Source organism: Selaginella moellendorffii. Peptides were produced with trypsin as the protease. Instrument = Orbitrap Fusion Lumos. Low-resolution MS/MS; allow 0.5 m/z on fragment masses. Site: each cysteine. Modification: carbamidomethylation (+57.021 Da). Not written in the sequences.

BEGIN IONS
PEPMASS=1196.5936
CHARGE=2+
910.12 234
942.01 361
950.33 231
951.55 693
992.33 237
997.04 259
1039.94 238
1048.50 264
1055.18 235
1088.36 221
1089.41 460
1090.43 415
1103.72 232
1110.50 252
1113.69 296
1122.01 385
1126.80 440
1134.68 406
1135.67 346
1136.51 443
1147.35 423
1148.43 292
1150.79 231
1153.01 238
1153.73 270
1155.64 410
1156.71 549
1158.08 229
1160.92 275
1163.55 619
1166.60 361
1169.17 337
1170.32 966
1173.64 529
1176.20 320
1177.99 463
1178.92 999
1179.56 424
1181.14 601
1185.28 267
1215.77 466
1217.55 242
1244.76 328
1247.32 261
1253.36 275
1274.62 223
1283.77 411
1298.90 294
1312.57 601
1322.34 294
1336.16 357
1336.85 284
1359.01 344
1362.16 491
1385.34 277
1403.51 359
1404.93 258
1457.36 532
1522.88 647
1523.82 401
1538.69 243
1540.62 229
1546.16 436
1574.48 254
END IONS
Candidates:
1. VVITGMGLVSVFGNDVDTYYDK - tentative, 60%
2. other - tentative, 40%
Precursor neutral mass: 2391.173 Da
Interpreted peaks:
1147.35	y(21)++
1522.88	y(13)+
1523.82	y(13)+ M+1